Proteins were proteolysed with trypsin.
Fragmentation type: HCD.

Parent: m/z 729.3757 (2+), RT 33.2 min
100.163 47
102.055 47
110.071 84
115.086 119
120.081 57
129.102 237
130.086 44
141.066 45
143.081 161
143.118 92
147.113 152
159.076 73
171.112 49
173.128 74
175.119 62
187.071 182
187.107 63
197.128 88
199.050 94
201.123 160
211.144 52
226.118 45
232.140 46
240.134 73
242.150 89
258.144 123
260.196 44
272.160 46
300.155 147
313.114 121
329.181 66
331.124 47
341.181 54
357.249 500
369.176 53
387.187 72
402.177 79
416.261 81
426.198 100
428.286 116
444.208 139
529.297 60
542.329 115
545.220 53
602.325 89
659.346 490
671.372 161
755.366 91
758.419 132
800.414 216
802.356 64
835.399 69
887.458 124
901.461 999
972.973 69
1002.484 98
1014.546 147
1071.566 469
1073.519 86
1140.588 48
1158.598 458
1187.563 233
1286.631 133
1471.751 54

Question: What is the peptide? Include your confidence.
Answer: ADLSGITEENAPLK
Certainty: 0.99

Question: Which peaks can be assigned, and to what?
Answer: {"y(1)": 147.11, "y(2)": 260.20, "y(3)": 357.25, "y(4)": 428.29, "y(5)": 542.33, "y(6)": 671.37, "y(7)": 800.41, "y(8)": 901.46, "y(9)": 1014.55, "y(10)": 1071.57, "y(11)": 1158.60, "b(2)": 187.07, "b(3)": 300.16, "b(4)": 387.19, "b(5)": 444.21, "y(1)-H2O": 129.10, "y(1)-NH3": 130.09, "y(11)-H2O": 1140.59, "b(4)-H2O": 369.18, "b(5)-H2O": 426.20, "a(2)": 159.08, "a(3)": 272.16, "internal GI-CO": 143.12, "internal GI": 171.11, "internal LS-CO": 173.13, "internal LS": 201.12, "internal PL": 211.14, "internal LSG-H2O": 240.13, "internal LSG": 258.14, "imm(E)": 102.06}

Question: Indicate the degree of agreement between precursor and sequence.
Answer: We calculate m/z 729.3777, so the error is -2.8 ppm.